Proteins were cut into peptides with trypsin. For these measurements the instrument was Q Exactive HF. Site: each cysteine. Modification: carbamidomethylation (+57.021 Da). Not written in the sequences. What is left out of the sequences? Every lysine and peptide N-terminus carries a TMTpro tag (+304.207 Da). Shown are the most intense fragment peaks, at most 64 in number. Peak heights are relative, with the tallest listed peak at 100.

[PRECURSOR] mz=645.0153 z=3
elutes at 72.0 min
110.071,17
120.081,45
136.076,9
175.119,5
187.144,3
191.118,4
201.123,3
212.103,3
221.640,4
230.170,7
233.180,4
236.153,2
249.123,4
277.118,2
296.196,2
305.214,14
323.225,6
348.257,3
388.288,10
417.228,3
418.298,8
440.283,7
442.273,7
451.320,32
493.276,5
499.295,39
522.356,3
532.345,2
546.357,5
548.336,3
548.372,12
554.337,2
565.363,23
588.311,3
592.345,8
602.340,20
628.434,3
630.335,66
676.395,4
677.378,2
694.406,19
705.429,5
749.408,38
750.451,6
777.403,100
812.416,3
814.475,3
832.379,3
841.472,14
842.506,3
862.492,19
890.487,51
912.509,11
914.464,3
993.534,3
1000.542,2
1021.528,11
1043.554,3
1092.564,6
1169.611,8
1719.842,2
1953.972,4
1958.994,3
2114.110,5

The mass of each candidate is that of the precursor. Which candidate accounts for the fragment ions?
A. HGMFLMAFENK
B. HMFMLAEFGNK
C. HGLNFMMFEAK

Candidate A, HGMFLMAFENK. The matched b and y ions number 14 for A, 4 for B and 5 for C.

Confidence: confident
Fragment ions: immonium H (110.07), immonium F (120.08), b1²⁺ (221.64), internal FE-CO (249.12), internal FE (277.12), tag ion (305.21), b1 (442.27), y1 (451.32), b2 (499.30), y2-NH3 (548.34), y2 (565.36), a3 (602.34), b3 (630.34), y3-H2O (676.40), y3-NH3 (677.38), y3 (694.41), a4 (749.41), b4 (777.40), y4 (841.47), a5 (862.49), b5 (890.49), y5 (912.51), a6 (993.53), b6 (1021.53), y6 (1043.55), b7 (1092.56)